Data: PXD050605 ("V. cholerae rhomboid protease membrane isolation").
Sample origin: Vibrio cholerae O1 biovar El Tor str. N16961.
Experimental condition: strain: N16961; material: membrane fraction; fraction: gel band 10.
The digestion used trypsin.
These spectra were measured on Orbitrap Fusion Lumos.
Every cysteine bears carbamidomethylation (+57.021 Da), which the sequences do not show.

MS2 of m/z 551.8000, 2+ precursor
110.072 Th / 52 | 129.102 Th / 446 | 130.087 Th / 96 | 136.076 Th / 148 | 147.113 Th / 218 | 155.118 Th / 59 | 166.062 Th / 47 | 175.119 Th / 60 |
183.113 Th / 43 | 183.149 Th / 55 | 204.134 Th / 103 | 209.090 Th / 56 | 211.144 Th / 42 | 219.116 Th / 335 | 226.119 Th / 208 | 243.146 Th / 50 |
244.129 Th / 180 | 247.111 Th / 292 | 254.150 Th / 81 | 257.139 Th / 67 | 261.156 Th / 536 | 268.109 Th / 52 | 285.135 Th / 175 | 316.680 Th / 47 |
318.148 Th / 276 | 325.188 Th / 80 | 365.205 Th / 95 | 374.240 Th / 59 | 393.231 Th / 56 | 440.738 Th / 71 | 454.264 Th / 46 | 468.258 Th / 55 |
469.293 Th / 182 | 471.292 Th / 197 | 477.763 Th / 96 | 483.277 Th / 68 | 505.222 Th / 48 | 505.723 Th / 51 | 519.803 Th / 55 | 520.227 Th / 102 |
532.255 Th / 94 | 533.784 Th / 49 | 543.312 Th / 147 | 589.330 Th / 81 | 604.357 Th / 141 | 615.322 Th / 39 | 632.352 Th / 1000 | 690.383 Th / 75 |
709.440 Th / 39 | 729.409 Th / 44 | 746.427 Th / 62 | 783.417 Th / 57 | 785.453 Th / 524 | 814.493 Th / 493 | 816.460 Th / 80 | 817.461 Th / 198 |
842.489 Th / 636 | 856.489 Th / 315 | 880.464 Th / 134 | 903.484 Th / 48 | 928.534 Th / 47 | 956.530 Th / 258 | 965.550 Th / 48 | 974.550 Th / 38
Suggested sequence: M[Oxidation]VAPVNGTIGK, 99%
Elemental formula: C47H83N13O15S | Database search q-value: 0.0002 | Taxon: Vibrio cholerae | Precursor neutral mass: 1101.585 Da | Order taken from the database: M1-V2, P4-V5, N6-I9
Labelled peaks: y8 785.453, y1-18 129.102, a2 219.116, y9 856.489, b2 247.111, b3 318.148, y1 147.113, y2 204.134, y1-17 130.087, y6 589.330, b3-64 254.150, y8^2 393.231, p-64^2 519.803, b2-64 183.113
Probably co-isolated: RQLAYPINK (2+, m/z 551.82): y2 261.156, y3 374.240, y4 471.292, b5 632.352, b6 729.409, b7 842.489, b8 956.530